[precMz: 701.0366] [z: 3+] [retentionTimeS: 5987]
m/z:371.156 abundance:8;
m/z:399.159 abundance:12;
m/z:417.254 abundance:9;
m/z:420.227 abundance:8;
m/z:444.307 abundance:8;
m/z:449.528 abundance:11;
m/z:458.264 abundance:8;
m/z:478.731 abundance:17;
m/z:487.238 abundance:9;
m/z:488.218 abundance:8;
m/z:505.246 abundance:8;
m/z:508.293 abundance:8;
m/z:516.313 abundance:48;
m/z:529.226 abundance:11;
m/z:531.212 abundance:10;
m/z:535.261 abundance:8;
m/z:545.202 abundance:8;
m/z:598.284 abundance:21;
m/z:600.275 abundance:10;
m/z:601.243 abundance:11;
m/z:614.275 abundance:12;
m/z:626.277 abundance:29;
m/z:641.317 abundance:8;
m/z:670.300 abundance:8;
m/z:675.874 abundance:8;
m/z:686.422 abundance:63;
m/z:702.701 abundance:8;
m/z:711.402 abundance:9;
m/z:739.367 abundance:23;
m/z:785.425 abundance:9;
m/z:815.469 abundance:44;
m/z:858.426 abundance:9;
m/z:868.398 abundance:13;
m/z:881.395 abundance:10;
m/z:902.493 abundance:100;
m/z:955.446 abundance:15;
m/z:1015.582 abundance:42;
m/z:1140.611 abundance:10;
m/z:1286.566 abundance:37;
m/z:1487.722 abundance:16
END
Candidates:
#1 ETGENIIESLLSEGLVELR, 90%
Modified residues: none; Elemental formula: C90H153N23O34; Theoretical neutral mass: 2100.0950 Da; Precursor mass error: -3.4 ppm; Backbone bonds with an ion: 6 of 18; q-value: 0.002; Observed mass: 2100.088 Da
Matched peaks: [(399.159, "b4-18"), (508.293, "y9^2"), (516.313, "y4"), (531.212, "b5"), (626.277, "b6-18"), (686.422, "y6"), (739.367, "b7-18"), (815.469, "y7"), (868.398, "b8-18"), (902.493, "y8"), (955.446, "b9-18"), (1015.582, "y9")]

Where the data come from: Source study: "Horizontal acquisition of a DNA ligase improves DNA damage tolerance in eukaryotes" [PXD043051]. Sample origin: Adineta vaga. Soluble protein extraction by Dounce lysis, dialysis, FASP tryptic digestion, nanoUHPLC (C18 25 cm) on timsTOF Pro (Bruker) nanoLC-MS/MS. Sample conditions: material: whole animal soluble protein extract. Cleavage enzyme: trypsin. Mass spectrometer: timsTOF Pro.